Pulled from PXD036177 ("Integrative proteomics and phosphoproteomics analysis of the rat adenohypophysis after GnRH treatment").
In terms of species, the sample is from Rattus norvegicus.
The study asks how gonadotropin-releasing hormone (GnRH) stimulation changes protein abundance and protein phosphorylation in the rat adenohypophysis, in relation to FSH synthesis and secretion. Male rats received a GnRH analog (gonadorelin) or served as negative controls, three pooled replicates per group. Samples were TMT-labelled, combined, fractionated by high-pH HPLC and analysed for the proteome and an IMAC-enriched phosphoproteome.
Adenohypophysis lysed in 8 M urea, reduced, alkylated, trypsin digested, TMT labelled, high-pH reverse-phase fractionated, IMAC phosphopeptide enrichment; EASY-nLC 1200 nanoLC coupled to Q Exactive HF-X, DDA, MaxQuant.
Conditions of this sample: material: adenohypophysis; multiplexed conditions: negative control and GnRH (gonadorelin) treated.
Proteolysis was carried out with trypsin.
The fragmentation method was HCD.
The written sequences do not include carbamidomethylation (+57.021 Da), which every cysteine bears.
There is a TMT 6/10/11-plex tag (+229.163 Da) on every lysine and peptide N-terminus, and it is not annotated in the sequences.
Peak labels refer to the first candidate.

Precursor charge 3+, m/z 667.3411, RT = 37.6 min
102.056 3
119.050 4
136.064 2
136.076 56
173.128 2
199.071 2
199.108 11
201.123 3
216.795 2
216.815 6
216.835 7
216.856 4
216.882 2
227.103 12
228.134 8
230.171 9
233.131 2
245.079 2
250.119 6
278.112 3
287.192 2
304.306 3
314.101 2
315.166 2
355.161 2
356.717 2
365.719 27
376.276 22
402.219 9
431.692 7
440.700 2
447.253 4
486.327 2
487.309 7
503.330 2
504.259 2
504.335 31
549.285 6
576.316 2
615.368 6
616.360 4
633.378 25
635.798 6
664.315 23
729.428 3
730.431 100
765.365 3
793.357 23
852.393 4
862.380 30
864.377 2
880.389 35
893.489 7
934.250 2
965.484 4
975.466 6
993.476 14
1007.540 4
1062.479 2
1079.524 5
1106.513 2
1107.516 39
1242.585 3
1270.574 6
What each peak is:
- 102.056: E immonium
- 136.076: Y immonium
- 173.128: int(SL-CO)
- 199.108: int(PE-CO)
- 201.123: int(SL)
- 227.103: int(PE)
- 228.134: int(LN)
- 230.171: tag ion
- 245.079: int(DE)
- 250.119: int(NY-CO)
- 278.112: int(NY)
- 287.192: b1
- 315.166: int(SLN)
- 355.161: int(PEQ)
- 356.717: y4-H2O²⁺
- 365.719: y4²⁺
- 376.276: y1
- 402.219: b2
- 447.253: y5²⁺
- 486.327: y2-H2O
- 487.309: y2-NH3
- 504.335: y2
- 549.285: b3
- 615.368: y3-H2O
- 633.378: y3
- 664.315: b4
- 730.431: y4
- 765.365: a5
- 793.357: b5
- 852.393: a6
- 862.380: b6-H2O
- 880.389: b6
- 893.489: y5
- 965.484: a7
- 975.466: b7-H2O
- 993.476: b7
- 1007.540: y6
- 1079.524: a8
- 1107.516: b8
- 1242.585: a9
- 1270.574: b9
Best match: GDFDESLNYPEQK - 99%
Modifications: only the fixed ones | Elemental formula: C83[13C]8H136N18[15N]2O30 | Precursor error: +3.7 ppm | Cleavages seen: 12 of 12 | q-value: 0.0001 | Organism: Rattus norvegicus | Measured neutral mass: 1999.001 Da